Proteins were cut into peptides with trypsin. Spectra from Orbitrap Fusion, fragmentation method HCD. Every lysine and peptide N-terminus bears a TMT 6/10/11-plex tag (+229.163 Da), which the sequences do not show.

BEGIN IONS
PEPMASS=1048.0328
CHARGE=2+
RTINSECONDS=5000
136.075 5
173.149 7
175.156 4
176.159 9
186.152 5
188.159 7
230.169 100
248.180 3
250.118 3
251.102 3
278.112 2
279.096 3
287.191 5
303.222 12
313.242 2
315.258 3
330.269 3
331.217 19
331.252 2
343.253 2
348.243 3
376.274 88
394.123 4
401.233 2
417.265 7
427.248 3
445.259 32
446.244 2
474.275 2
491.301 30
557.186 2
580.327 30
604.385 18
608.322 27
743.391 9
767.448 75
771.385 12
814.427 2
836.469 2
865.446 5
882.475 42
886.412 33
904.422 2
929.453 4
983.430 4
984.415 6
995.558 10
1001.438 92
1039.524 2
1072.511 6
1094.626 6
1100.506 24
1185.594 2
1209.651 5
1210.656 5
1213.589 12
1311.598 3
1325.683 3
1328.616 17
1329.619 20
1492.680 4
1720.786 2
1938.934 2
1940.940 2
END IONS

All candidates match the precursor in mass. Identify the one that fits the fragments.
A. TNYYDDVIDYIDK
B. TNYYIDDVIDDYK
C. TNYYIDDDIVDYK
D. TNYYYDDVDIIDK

Option A: TNYYDDVIDYIDK. The b and y ion matches total 17 for A, 7 for B, 5 for C and 7 for D.

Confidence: high
Fragment assignments:
cleaved tag 230.169
b6 1001.438
y1 376.274
y4 767.448
y5 882.475
b5 886.412
b2 445.259
y2 491.301
a3 580.327
b3 608.322
b7 1100.506
b9 isotope 1329.619
b1 331.217
y3 604.385
b9 1328.616
b4 771.385
a1 303.222
b8 1213.589
y6 995.558
a4 743.391
a2 417.265
y7 1094.626
b6-17 984.415
a7 1072.511
y5-17 865.446
y8 isotope 1210.656
imm. Y 136.075
y8 1209.651
internal-YDD 394.123
b6-18 983.430
b9-17 1311.598
internal-NY-28 250.118
b2-18 427.248
internal-YD 279.096
internal-YD-28 251.102
p-17^2+ 1039.524
internal-YYDD 557.186
a8 1185.594
internal-NY 278.112
y2-17 474.275